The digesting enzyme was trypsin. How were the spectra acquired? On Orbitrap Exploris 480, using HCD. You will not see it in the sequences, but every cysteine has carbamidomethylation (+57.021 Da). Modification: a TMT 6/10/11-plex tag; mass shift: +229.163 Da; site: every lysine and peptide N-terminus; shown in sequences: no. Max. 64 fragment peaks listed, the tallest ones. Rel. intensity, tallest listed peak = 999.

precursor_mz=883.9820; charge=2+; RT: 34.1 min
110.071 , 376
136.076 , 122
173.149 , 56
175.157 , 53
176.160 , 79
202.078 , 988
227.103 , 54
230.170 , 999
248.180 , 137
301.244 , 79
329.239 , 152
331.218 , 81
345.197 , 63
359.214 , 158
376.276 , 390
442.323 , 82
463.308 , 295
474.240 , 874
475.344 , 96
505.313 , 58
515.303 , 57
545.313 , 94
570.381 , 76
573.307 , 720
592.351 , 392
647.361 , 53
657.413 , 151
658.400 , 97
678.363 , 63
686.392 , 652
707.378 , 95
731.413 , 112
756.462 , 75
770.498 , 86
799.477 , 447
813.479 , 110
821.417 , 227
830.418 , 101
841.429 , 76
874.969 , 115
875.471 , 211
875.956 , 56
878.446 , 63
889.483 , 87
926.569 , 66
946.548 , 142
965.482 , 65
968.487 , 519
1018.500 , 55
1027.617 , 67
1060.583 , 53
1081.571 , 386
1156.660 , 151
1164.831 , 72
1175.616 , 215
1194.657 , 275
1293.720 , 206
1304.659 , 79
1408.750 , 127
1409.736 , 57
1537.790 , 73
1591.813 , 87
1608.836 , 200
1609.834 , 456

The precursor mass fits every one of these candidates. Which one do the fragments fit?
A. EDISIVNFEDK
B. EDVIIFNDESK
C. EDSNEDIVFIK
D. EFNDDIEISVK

B; EDVIIFNDESK.

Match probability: 99%
Fragment annotation: 230.170 = intact tag | 331.218 = a1 | 359.214 = b1 | 376.276 = y1 | 463.308 = y2 | 474.240 = b2 | 545.313 = a3 | 573.307 = b3 | 592.351 = y3 | 647.361 = y9^2 | 658.400 = a4 | 686.392 = b4 | 707.378 = y4 | 799.477 = b5 | 821.417 = y5 | 874.969 = prec-18^2 | 875.471 = prec-17^2 | 946.548 = b6 | 968.487 = y6 | 1060.583 = b7 | 1081.571 = y7 | 1175.616 = b8 | 1194.657 = y8 | 1293.720 = y9 | 1304.659 = b9 | 1408.750 = y10